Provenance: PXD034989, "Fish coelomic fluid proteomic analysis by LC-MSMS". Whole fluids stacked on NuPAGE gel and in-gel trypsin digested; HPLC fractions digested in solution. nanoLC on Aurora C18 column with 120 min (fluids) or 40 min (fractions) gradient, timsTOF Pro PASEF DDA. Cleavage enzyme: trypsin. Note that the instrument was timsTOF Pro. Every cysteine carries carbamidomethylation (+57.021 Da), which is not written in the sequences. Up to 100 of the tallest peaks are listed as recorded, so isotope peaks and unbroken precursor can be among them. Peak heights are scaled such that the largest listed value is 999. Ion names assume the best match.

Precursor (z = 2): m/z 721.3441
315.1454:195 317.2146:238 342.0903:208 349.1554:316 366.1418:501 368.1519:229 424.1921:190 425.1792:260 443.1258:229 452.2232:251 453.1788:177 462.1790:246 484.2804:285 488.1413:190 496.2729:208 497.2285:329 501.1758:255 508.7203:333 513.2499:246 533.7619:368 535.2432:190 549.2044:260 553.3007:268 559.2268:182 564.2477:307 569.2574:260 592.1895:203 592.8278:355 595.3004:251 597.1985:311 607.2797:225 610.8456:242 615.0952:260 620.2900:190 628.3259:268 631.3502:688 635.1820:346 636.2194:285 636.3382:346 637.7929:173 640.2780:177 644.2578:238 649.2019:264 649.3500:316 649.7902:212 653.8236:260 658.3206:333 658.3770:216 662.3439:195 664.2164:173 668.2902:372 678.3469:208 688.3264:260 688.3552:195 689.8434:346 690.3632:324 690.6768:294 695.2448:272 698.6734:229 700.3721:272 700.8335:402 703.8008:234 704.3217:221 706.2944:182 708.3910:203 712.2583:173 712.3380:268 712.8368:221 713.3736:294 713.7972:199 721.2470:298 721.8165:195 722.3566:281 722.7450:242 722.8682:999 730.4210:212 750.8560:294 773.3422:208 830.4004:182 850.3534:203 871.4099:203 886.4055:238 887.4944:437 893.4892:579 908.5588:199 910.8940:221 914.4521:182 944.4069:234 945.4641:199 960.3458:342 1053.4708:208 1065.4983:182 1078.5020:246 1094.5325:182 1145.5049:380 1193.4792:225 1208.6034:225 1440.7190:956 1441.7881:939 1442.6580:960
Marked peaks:
| m/z | ion |
|---|---|
| 317.2146 | y3 |
| 549.2044 | b5 |
| 631.3502 | y5 |
| 695.2448 | b6-NH3 |
| 712.2583 | b6 |
| 712.3380 | precursor-H2O^2 |
| 712.8368 | precursor-H2O^2 M+1 |
| 730.4210 | y6 |
| 893.4892 | y7 |
Suggested sequence: ATNDM(+15.99)YVWQVAK
Estimated confidence: 90%
Elemental formula: C64H96N16O20S
Calculated monoisotopic mass: 1440.6708 Da
Matched intensity: 10%
Backbone bonds with an ion: 4 of 11
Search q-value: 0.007
Neutral mass: 1440.674 Da